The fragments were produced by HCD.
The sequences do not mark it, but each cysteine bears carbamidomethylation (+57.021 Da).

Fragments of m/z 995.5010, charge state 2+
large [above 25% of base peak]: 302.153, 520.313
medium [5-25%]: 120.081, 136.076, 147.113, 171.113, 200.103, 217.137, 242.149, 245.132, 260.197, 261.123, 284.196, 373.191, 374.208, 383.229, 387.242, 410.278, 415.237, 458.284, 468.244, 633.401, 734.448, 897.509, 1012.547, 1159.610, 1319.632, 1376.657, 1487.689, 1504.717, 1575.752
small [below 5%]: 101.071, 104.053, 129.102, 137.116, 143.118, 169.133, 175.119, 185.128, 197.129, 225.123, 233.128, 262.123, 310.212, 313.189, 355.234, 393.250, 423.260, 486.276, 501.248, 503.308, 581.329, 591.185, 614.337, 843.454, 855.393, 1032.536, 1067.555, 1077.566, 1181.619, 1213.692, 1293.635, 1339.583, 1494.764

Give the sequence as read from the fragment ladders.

Neutral precursor mass: 1988.987 Da, from m/z 995.5010 at charge 2+.

Start at 19.018 (water plus a proton) and follow the y series from the C-terminus:
y1 147.113: +128.095 = K
y2 260.197: +113.084 = L/I
y3 423.260: +163.063 = Y
y4 520.313: +97.053 = P
y5 633.401: +113.088 = L/I
y6 734.448: +101.047 = T
y7 897.509: +163.061 = Y
y9 1159.610: +262.101 = perhaps D + F (order unknown)
y10 1319.632: +160.022 = C(+57.02)
y11 1376.657: +57.025 = G
y12 1504.717: +128.060 = Q
y13 1575.752: +71.035 = A
From the end of the y ladder to the whole peptide (MH+): 414.24 = a gap (residues unknown)

b ions in order from the N-terminus, measured from a proton (1.007):
b2 245.132: +244.125 = perhaps F + P, or L/I + M (order unknown)
b3 302.153: +57.021 = G
b4 415.237: +113.084 = L/I
b5 486.276: +71.039 = A
b6 614.337: +128.061 = Q

Partial sequence: {244.125}GLAQGC{262.101}YTLPYLK. I and L are not distinguished.

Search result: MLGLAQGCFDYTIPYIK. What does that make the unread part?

244.125: ML, 244.125 by calculation
262.101: FD, 262.095 by calculation
Calculated mass 1988.974 Da; observed 1988.987 Da.

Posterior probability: 99%
Peak annotations:
  147.11 y1
  260.20 y2
  423.26 y3
  520.31 y4
  633.40 y5
  734.45 y6
  897.51 y7
  1159.61 y9
  1319.63 y10
  1376.66 y11
  1504.72 y12
  1575.75 y13
  245.13 b2
  302.15 b3
  415.24 b4
  486.28 b5
  614.34 b6
  129.10 y1-18
  1487.69 y12-17
  1339.58 b12-18
  217.14 a2
  387.24 a4
  143.12 internal-LG-28
  171.11 internal-LG
  185.13 internal-LA
  200.10 internal-AQ
  233.13 internal-PY-28
  242.15 internal-GLA
  261.12 internal-PY
  284.20 internal-LGL
  313.19 internal-LAQ
  355.23 internal-LGLA
  374.21 internal-IPY
  101.07 Imm-Q
  104.05 Imm-M
  120.08 Imm-F
  136.08 Imm-Y